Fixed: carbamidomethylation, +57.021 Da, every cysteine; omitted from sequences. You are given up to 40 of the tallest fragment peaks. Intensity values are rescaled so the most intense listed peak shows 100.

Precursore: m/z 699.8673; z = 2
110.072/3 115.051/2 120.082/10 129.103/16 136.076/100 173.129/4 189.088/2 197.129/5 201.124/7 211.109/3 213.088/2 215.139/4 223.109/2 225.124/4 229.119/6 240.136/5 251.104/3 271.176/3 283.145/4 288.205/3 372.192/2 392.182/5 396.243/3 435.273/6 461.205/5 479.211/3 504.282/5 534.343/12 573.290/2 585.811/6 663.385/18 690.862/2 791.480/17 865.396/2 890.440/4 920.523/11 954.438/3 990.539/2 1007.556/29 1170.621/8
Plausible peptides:
- (fo)-SLYSEKEVFIR (leaning)
- S(fo)LYSEKEVFIR (doubtful)
Precursor neutral mass: 1397.720 Da
Fragment assignments for the leading candidate: Imm-Y 136.076; y8 1007.556; y5 663.385; y6 791.480; y4 534.343; y7 920.523; Imm-F 120.082; y9 1170.621; a2 201.124; y3 435.273; b2 229.119; y9++ 585.811; y8++ 504.282; b4-H2O 461.205; b3 392.182; y2 288.205; int YS 251.104; y6++ 396.243; b2-H2O 211.109; y2-NH3 271.176; b4 479.211; prec-H2O++ 690.862; b7 865.396; int YS-CO 223.109; y8-NH3 990.539

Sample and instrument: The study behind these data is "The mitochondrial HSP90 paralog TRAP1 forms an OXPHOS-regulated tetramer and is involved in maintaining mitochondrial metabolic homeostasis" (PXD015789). Source organism: Homo sapiens. Sample conditions: strain: HEK293T; material: mitochondrial lysate pull-down; treatment: bait: TRAP1 ΔStrap (hyperactive ATPase). Enzyme: trypsin. Acquired on Q Exactive with HCD.